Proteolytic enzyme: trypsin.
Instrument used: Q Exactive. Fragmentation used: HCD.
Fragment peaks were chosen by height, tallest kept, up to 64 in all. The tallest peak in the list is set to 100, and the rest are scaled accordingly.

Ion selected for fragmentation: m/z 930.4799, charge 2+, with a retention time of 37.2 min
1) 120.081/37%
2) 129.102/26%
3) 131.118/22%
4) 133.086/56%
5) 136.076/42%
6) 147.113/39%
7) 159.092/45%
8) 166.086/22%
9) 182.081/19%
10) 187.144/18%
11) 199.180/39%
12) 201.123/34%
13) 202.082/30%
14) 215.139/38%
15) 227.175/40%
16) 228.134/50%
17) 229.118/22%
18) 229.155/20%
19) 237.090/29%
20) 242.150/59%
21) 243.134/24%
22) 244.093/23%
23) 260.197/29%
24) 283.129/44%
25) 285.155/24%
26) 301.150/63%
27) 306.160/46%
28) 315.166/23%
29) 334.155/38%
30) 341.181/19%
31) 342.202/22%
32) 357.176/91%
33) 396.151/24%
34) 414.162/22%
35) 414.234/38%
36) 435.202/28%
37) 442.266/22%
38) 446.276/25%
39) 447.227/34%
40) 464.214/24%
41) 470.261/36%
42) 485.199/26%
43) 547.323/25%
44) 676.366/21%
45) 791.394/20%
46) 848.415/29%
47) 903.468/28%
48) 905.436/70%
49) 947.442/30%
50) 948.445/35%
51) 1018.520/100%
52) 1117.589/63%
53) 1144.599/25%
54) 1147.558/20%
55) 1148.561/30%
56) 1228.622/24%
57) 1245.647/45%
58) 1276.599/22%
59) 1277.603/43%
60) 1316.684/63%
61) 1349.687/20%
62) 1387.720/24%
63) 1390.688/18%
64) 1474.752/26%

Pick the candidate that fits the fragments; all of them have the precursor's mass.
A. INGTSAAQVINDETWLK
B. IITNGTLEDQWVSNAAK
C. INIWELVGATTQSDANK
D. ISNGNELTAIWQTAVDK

A = INGTSAAQVINDETWLK. b and y ions that find a matching peak: 15 for A, 5 for B, 3 for C and 3 for D.

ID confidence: 0.99
Peak identities: [(147.113, "y1"), (260.197, "y2"), (446.276, "y3"), (547.323, "y4"), (676.366, "y5"), (791.394, "y6"), (905.436, "y7"), (1018.520, "y8"), (1117.589, "y9"), (1245.647, "y10"), (1316.684, "y11"), (1387.720, "y12"), (1474.752, "y13"), (228.134, "b2"), (285.155, "b3"), (129.102, "y1-H2O"), (1228.622, "y10-NH3"), (159.092, "immonium W")]